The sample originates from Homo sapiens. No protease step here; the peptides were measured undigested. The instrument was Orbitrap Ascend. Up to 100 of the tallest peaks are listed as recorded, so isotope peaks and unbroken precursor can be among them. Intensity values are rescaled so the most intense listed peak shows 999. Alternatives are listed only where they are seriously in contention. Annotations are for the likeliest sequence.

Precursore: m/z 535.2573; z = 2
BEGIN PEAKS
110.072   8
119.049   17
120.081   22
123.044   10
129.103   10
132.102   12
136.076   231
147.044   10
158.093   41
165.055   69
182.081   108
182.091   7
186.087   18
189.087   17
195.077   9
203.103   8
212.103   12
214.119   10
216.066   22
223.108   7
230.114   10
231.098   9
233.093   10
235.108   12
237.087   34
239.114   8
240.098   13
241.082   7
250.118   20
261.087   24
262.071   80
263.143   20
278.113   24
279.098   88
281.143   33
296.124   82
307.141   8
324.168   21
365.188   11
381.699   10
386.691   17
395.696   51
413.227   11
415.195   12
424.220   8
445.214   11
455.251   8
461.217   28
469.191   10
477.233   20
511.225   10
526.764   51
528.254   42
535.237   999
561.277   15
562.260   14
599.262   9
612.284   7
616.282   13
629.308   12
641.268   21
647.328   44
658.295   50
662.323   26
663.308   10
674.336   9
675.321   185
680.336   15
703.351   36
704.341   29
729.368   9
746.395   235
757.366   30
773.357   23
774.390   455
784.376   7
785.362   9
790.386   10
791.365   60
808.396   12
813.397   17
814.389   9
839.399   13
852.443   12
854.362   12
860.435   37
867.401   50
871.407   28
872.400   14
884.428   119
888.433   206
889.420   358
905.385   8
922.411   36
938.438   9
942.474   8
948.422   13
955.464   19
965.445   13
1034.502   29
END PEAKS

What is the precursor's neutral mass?
1068.500 Da, obtained as 2 × (m/z − 1.00728).

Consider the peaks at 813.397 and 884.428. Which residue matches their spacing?
The match is alanine (A): gap 71.031, residue mass 71.037.

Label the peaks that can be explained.
182.081 [y1]; 296.124 [y2]; 813.397 [y6]; 884.428 [y7]; 955.464 [y8]; 186.087 [b2]; 413.227 [b4]; 528.254 [b5]; 675.321 [b6]; 774.390 [b7]; 888.433 [b8]; 278.113 [y2-H2O]; 279.098 [y2-NH3]; 867.401 [y7-NH3]; 938.438 [y8-NH3]; 239.114 [b3-H2O]; 240.098 [b3-NH3]; 511.225 [b5-NH3]; 658.295 [b6-NH3]; 757.366 [b7-NH3]; 871.407 [b8-NH3]; 158.093 [a2]; 647.328 [a6]; 746.395 [a7]; 860.435 [a8]; 214.119 [internal-VN]; 120.081 [imm. F]; 136.076 [imm. Y]

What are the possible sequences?
NAARDFVNY 99%
Probable co-eluting peptide: QEALHTQML/2 at m/z 535.77, with 132.102 [y1]; 263.143 [y2]; 629.308 [y5]; 680.336 [b6]; 808.396 [b7]; 942.474 [y8]